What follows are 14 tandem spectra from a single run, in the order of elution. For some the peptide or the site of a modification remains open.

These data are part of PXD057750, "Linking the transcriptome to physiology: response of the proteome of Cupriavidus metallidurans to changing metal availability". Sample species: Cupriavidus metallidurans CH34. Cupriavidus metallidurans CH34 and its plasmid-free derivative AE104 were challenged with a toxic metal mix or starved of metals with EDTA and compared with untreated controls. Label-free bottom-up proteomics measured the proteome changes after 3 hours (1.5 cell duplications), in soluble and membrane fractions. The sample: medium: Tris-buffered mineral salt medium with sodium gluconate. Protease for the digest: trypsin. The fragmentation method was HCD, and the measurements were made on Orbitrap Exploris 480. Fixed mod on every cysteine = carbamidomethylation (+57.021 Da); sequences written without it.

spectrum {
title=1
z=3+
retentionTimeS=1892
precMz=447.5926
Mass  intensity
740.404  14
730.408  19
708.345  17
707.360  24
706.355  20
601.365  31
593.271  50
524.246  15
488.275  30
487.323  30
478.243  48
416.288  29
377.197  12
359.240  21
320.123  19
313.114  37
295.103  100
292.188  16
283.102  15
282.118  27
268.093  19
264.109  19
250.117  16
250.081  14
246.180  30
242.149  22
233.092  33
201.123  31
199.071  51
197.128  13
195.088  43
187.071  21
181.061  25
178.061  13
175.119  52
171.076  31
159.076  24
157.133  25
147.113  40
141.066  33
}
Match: RKPSAAELELAR (confidence 0.90)
Mods: none
Theoretical neutral mass: 1339.7572 Da
Backbone bonds with an ion: 4 of 11
Protein match: Uncharacterized protein (Rmet_1413, Q1LNI0)
Observed mass: 1339.756 Da
Order not shown by the fragments: R1-A6, L8-E9, L10-A11
Annotation: y1+ 175.119 | y3+ 359.240 | y5+ 601.365 | y6+ 730.408 | b7+ 740.404

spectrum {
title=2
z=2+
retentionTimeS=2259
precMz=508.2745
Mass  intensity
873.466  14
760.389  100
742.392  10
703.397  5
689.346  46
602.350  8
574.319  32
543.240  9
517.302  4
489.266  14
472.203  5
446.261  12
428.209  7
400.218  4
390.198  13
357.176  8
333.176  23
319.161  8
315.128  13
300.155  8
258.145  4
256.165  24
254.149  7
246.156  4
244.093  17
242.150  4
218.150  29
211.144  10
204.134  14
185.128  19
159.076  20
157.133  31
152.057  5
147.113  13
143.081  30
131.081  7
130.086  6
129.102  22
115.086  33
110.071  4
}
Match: AAIADGALDAK (confidence 0.99)
Mods: none
Theoretical neutral mass: 1014.5346 Da
Backbone bonds with an ion: 9 of 10
Protein match: Alkylhydroperoxidase AhpD core (Rmet_2368, Q1LKT1)
Observed mass: 1014.534 Da
Order not shown by the fragments: none
Annotation: y1+ 147.113 | y2+ 218.150 | y3+ 333.176 | y4+ 446.261 | y5+ 517.302 | y6+ 574.319 | y7+ 689.346 | y8+ 760.389 | y9+ 873.466 | b2+ 143.081 | b3+ 256.165 | y1-H2O+ 129.102 | y1-NH3+ 130.086 | a2+ 115.086 | internal-AI-CO 157.133 | internal-AI 185.128 | internal-GAL 242.150 | internal-ADG 244.093 | internal-IAD 300.155 | internal-ADGA 315.128 | internal-IADG 357.176

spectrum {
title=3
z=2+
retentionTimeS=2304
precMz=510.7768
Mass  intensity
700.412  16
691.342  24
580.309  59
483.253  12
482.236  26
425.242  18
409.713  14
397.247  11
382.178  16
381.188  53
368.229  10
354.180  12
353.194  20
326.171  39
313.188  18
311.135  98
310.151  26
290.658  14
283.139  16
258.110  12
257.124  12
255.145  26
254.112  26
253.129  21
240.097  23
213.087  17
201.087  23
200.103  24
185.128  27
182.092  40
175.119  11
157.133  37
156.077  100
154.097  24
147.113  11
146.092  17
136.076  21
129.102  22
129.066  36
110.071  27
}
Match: LAQQPDLVH (confidence 0.99)
Mods: none
Theoretical neutral mass: 1019.5400 Da
Backbone bonds with an ion: 7 of 8
Protein match: Transposase IS1088 (tnpA, Q1LB62)
Observed mass: 1019.539 Da
Order not shown by the fragments: L1-A2
Annotation: y1+ 156.077 | y2+ 255.145 | y3+ 368.229 | y4+ 483.253 | y5+ 580.309 | y5++ 290.658 | b2+ 185.128 | b3+ 313.188 | y6-NH3+ 691.342 | y7-H2O++ 409.713 | a2+ 157.133 | internal-PDL 326.171 | internal-QQP 354.180 | internal-PDLV 425.242 | immonium H 110.071

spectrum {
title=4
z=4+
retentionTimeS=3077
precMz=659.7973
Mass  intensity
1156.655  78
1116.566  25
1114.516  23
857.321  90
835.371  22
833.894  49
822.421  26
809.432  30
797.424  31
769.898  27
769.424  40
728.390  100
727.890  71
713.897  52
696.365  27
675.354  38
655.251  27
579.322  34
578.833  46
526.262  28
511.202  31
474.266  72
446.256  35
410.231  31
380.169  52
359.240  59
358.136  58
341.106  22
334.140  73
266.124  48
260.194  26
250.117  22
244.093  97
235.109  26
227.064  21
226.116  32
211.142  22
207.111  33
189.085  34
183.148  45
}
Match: HQNMSGSDIGDDHKEYFSGEAALK (confidence 0.90)
Mods: none
Theoretical neutral mass: 2635.1609 Da
Backbone bonds with an ion: 10 of 23
Protein match: Isocitrate lyase (aceA, Q1LE27)
Observed mass: 2635.160 Da
Order not shown by the fragments: H1-Q2, S5-G6, S7-D8, G10-K14, E15-Y16, S18-A22, L23-K24
Annotation: y2+ 260.194 | y7+ 675.354 | y8+ 822.421 | y10+ 1114.516 | y15++ 833.894 | b2+ 266.124 | b3+ 380.169 | b4+ 511.202 | b6+ 655.251 | b8+ 857.321

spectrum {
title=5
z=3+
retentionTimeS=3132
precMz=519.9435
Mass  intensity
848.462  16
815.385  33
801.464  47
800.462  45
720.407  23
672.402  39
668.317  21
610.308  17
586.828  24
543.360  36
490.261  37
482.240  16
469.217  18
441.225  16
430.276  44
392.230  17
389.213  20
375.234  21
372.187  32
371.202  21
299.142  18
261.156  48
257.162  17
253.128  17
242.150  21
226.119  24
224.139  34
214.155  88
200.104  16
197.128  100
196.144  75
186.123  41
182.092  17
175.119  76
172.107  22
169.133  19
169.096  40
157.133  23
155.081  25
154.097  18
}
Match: QLPAYHQAFIQNK (confidence 0.99)
Mods: none
Theoretical neutral mass: 1556.8100 Da
Backbone bonds with an ion: 6 of 12
Protein match: Transcriptional regulator, TetR family (Rmet_3783, Q1LGS3)
Observed mass: 1556.809 Da
Order not shown by the fragments: Q1-L2, A4-H6, A8-I10, N12-K13
Annotation: y2+ 261.156 | y3+ 389.213 | y6+ 720.407 | y7+ 848.462 | y10++ 610.308 | b2+ 242.150 | y3-H2O+ 371.202 | y3-NH3+ 372.187 | b2-H2O+ 224.139 | b4-H2O+ 392.230 | a2+ 214.155 | internal-PAYH 469.217 | internal-PAYHQA 668.317
Likely also present: QAAIDAGKQEIALAR (3+, m/z 518.96): y1+ 175.119 | b2+ 200.104 | y4+ 430.276 | y5+ 543.360 | y6+ 672.402 | y7+ 800.462

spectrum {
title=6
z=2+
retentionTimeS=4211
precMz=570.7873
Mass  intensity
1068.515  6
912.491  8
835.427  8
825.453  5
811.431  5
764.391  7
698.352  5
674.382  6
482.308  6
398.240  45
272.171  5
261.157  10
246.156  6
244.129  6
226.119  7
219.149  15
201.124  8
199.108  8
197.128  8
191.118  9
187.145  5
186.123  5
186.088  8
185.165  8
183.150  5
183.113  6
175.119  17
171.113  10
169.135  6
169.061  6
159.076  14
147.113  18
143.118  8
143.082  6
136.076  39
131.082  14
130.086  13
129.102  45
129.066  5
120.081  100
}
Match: SAFANFEINK (confidence 0.99)
Mods: none
Theoretical neutral mass: 1139.5611 Da
Backbone bonds with an ion: 5 of 9
Protein match: 3-methyl-adenine DNA glycosylase I, constitutive (tag, Q1LHV0)
Observed mass: 1139.560 Da
Order not shown by the fragments: S1-A2, N5-I8
Annotation: y1+ 147.113 | y2+ 261.157 | y6+ 764.391 | y7+ 835.427 | b2+ 159.076 | y1-H2O+ 129.102 | y1-NH3+ 130.086 | y2-NH3+ 244.129 | a2+ 131.082 | immonium F 120.081

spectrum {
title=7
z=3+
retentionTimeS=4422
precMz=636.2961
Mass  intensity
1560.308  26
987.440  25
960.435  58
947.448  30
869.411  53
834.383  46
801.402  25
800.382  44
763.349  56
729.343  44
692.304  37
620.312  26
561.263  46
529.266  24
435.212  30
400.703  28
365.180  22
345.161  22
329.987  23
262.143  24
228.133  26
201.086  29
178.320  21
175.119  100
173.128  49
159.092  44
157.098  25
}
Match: RVTGDAEACLAAMAEADR (confidence 0.99)
Mods: only the fixed ones
Theoretical neutral mass: 1905.8673 Da
Backbone bonds with an ion: 9 of 17
Protein match: Nucleoside 2-deoxyribosyltransferase (Rmet_0577, Q1LQW3)
Observed mass: 1905.866 Da
Order not shown by the fragments: R1-D5, A6-E7, A14-D17
Annotation: y1+ 175.119 | y5+ 561.263 | y6+ 692.304 | y7+ 763.349 | y8+ 834.383 | y9+ 947.448 | b5+ 529.266 | b7+ 729.343 | b7++ 365.180 | b8+ 800.382 | b8++ 400.703 | b9+ 960.435 | internal-AE 201.086 | internal-ACL 345.161

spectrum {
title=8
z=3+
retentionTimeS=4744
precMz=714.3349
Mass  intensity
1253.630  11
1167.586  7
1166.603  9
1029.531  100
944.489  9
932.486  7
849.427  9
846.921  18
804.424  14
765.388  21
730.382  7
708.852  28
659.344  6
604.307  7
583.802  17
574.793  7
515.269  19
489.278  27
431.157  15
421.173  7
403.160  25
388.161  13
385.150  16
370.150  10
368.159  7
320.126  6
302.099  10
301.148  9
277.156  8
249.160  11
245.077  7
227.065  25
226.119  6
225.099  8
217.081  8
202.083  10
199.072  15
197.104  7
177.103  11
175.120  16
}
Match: EDGFYIYSHPQSLDSVQR (confidence 0.99)
Mods: none
Theoretical neutral mass: 2139.9861 Da
Backbone bonds with an ion: 13 of 17
Protein match: SDR family oxidoreductase (Rmet_1846, Q1LMA1)
Observed mass: 2139.983 Da
Order not shown by the fragments: E1-D2, S12-L13, S15-Q17
Annotation: y1+ 175.120 | y4+ 489.278 | y5+ 604.307 | y7+ 804.424 | y8+ 932.486 | y9+ 1029.531 | y9++ 515.269 | y10+ 1166.603 | y10++ 583.802 | y11+ 1253.630 | y12++ 708.852 | y13++ 765.388 | y14++ 846.921 | b2+ 245.077 | b3+ 302.099 | y10-H2O++ 574.793 | b2-H2O+ 227.065 | b4-H2O+ 431.157 | a2+ 217.081 | internal-SH-CO 197.104 | internal-SH 225.099 | internal-PQ 226.119 | internal-YI-CO 249.160 | internal-YI 277.156 | internal-DGF 320.126 | internal-GFY 368.159 | internal-YSH-H2O 370.150 | internal-YSH 388.161

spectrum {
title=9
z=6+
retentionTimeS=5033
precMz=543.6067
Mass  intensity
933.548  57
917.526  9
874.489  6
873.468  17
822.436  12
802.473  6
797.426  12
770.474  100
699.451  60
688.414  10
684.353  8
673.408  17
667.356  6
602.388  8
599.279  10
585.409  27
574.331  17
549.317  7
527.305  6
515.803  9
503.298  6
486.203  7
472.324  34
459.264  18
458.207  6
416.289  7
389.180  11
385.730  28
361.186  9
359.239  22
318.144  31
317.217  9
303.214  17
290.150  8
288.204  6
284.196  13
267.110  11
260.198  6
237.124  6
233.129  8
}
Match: IVAYTLEAENFESIHNHSAYAVIEHDKR (confidence 0.60)
Observed mass: 3255.597 Da
Annotation: y2+ 303.214 | y5+ 684.353 | y6+ 797.426 | b3+ 284.196

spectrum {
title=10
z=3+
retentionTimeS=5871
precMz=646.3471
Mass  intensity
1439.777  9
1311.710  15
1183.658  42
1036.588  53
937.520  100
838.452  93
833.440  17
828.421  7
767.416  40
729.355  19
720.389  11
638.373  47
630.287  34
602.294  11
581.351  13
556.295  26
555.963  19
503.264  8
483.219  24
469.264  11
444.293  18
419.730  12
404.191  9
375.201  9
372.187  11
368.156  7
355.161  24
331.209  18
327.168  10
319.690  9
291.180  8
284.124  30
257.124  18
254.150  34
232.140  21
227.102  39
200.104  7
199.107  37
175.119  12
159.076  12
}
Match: GTLPEGAQFVVAEGHLVGR (confidence 0.99)
Mods: none
Theoretical neutral mass: 1936.0167 Da
Backbone bonds with an ion: 15 of 18
Protein match: Chromosome partition protein Smc (smc, Q1LNG7)
Observed mass: 1936.019 Da
Order not shown by the fragments: G1-T2, P4-E5, G6-A7
Annotation: y1+ 175.119 | y2+ 232.140 | y3+ 331.209 | y4+ 444.293 | y5+ 581.351 | y5++ 291.180 | y6+ 638.373 | y6++ 319.690 | y7+ 767.416 | y8+ 838.452 | y8++ 419.730 | y9+ 937.520 | y9++ 469.264 | y10+ 1036.588 | y11+ 1183.658 | y12+ 1311.710 | y14+ 1439.777 | y14++ 720.389 | y16++ 833.440 | y16+++ 555.963 | b2+ 159.076 | b3-H2O+ 254.150 | internal-PE-CO 199.107 | internal-AQ 200.104 | internal-PE 227.102 | internal-GAQ 257.124 | internal-PEG 284.124 | internal-PEGA 355.161 | internal-QFV 375.201 | internal-GAQF 404.191 | internal-PEGAQ 483.219 | internal-PEGAQF 630.287 | y16+++ isotope 556.295

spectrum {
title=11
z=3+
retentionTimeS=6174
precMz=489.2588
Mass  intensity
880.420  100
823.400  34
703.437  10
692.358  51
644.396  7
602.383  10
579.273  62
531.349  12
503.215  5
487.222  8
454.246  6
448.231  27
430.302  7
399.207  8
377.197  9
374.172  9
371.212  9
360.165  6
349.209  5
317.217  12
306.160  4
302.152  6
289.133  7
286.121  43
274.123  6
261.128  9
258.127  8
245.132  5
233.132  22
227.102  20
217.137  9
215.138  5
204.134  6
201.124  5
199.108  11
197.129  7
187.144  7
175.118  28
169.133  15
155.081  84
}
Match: M[Oxidation]LPEFETATLGLK (confidence 0.90)
Mods: oxidation on M1
Theoretical neutral mass: 1464.7534 Da
Backbone bonds with an ion: 7 of 12
Protein match: Trigger factor (tig, Q1LM61)
Observed mass: 1464.755 Da
Order not shown by the fragments: M1-L2, P3-E4, F5-E6, G11-K13
Annotation: y3+ 317.217 | y4+ 430.302 | y5+ 531.349 | y6+ 602.383 | y7+ 703.437 | b2+ 261.128 | b4+ 487.222 | b2-CH4SO+ 197.129 | a2+ 233.132

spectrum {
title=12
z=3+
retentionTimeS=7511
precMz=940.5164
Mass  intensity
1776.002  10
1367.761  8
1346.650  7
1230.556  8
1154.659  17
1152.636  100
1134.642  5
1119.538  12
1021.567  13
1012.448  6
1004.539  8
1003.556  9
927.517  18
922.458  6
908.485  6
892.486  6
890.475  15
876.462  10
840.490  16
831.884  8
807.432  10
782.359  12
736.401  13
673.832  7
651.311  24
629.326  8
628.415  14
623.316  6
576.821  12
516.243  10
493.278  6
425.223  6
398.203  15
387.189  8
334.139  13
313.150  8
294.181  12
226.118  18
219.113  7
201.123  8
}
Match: TVGEFLPGDKPQLATIPQSPDVAALVR (confidence 0.90)
Mods: none
Theoretical neutral mass: 2818.5229 Da
Backbone bonds with an ion: 7 of 26
Protein match: Peptidase M16-like protein, possible Zn-dependent (Rmet_5911, Q1LAQ6)
Observed mass: 2818.527 Da
Order not shown by the fragments: T1-V2, G3-E4, F5-K10, P11-I16, P17-Q18, P20-D21, V22-R27
Annotation: y6+ 628.415 | y8+ 840.490 | y9+ 927.517 | y11+ 1152.636 | y11++ 576.821 | y17+ 1776.002 | b2+ 201.123 | b4+ 387.189 | y11-H2O+ 1134.642 | b5-H2O+ 516.243 | b6-H2O+ 629.326 | internal-PQ 226.118 | internal-PQS 313.150 | internal-GEF 334.139 | internal-PGDK 398.203 | internal-PGDKPQ 623.316

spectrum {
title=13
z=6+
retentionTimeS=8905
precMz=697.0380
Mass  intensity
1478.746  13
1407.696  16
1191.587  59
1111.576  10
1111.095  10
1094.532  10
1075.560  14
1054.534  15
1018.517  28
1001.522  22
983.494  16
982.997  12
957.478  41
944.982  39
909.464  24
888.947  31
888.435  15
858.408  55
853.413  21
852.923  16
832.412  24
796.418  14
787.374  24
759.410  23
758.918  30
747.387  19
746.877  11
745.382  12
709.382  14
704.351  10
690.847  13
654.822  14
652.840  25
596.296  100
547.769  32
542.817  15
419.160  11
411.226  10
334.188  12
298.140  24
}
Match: IAGAGLDVFEREPHVPEALFALDNVVLLPHVASGTHETR (confidence 0.90)
Mods: none
Theoretical neutral mass: 4176.1756 Da
Backbone bonds with an ion: 13 of 38
Protein match: 2-oxo-carboxylic acid reductase (Glyoxalate reductase) (2-ketoaldonate reductase) (gyaR, Q1LCJ3)
Observed mass: 4176.184 Da
Order not shown by the fragments: I1-H14, P16-E17, F20-V25, S33-R39
Annotation: y7+ 787.374 | y8+ 858.408 | y9+ 957.478 | y10+ 1094.532 | y10++ 547.769 | y11+ 1191.587 | y11++ 596.296 | y12++ 652.840 | y13++ 709.382 | y14++ 758.918 | b14++ 746.877 | b15++ 796.418 | b17++ 909.464 | b18++ 944.982 | b19++ 1001.522 | b11-H2O+ 1111.576 | internal-PEA 298.140 | internal-PHV 334.188 | internal-PEAL 411.226

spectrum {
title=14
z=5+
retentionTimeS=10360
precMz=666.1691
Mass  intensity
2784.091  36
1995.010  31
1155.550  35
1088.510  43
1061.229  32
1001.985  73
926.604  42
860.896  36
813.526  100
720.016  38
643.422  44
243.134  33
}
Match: ATDDYVHDHPWRAVGVAAGVGLLIGLLLNRK (confidence 0.60)
Observed mass: 3325.809 Da
Annotation: y5+ 643.422 | y7+ 813.526 | y8+ 926.604 | b15++ 860.896